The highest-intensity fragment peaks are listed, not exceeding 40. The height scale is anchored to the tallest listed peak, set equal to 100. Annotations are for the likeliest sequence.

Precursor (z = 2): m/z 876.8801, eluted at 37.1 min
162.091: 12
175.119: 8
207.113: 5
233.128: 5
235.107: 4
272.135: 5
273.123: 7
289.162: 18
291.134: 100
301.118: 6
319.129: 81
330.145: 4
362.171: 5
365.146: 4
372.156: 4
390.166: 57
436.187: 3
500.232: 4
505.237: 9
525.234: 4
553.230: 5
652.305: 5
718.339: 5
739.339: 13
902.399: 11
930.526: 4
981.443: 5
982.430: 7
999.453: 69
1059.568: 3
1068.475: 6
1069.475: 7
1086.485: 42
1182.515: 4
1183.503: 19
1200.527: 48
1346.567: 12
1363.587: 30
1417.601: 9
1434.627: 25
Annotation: 175.12 [y1 +R], 289.16 [y2 +N], 505.24 [y4 +SE], 652.31 [y5 +F], 739.34 [y6 +S], 902.40 [y7 +Y], 999.45 [y8 +P], 500.23 [y8^2+], 1086.49 [y9 +S], 1200.53 [y10 +N], 1363.59 [y11 +Y], 1434.63 [y12 +A], 319.13 [b2 +[Delta:H(2)C(2)]-EY], 390.17 [b3 +A], 553.23 [b4 +Y], 272.14 [y2-NH3], 981.44 [y8-H2O], 982.43 [y8-NH3], 1068.48 [y9-H2O], 1182.52 [y10-H2O], 1183.50 [y10-NH3], 1346.57 [y11-NH3], 1417.60 [y12-NH3], 301.12 [b2-H2O], 372.16 [b3-H2O], 291.13 [a2], 362.17 [a3], 525.23 [a4], 207.11 [int YA-CO], 235.11 [int YA], 365.15 [int YNS], 1069.48 [y9-H2O iso1]
Assignment: [Delta:H(2)C(2)]-EYAYNSPYSFSENR, 90%
Modified residues: an acetaldehyde adduct on the N-terminus
Calculated monoisotopic mass: 1751.7427 Da
Precursor error: +1.7 ppm
Share of listed intensity explained: 94%
Bond coverage: 11 of 13
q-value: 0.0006
Taxon: Flavobacterium johnsoniae
Measured neutral mass: 1751.746 Da
Stretches of unproven order: E1-Y2, S11-E12

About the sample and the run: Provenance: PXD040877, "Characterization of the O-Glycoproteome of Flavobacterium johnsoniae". The biological material was derived from Flavobacterium johnsoniae UW101. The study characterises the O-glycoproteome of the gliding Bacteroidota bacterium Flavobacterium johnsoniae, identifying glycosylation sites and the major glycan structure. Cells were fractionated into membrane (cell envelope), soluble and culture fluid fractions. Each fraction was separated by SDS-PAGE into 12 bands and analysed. Recorded for this sample: strain: UW101; extract: SDS-PAGE gel bands, trypsin digest. The protease here was trypsin. Recorded on Orbitrap Fusion Lumos.